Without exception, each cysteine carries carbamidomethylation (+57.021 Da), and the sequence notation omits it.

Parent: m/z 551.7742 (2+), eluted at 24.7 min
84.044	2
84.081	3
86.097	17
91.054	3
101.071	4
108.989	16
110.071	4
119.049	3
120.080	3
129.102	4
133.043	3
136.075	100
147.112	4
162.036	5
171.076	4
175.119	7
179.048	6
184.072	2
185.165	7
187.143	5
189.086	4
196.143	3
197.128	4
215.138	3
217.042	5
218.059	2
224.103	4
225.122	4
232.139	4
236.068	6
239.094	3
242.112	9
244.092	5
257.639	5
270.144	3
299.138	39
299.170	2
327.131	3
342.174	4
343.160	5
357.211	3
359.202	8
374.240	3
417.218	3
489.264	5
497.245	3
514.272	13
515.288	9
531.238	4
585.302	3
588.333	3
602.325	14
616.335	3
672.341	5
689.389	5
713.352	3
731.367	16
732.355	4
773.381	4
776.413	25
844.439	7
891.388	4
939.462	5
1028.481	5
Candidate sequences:
1. YYSTVDQVK: strong
PTMs: none; Calculated mass: 1101.5342 Da; Explained intensity: 48%; Backbone bonds with an ion: 7 of 8; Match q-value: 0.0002; Stretches of unproven order: Q7-V8
Interpreted peaks:
136.08,imm. Y
299.14,a2
776.41,y7
343.16,internal VDQ
489.26,y4
939.46,y8
244.09,internal DQ
689.39,y6
129.10,y1-H2O
101.07,imm. Q
171.08,internal ST-H2O
189.09,internal ST
147.11,y1
327.13,b2
588.33,y5
84.08,imm. K-NH3
357.21,y3-NH3
374.24,y3
84.04,imm. Q-NH3

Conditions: The sample is from Homo sapiens. Sample details: material: saliva. Enzyme used for proteolysis: trypsin. Mass spectrometer Q Exactive, fragmentation HCD.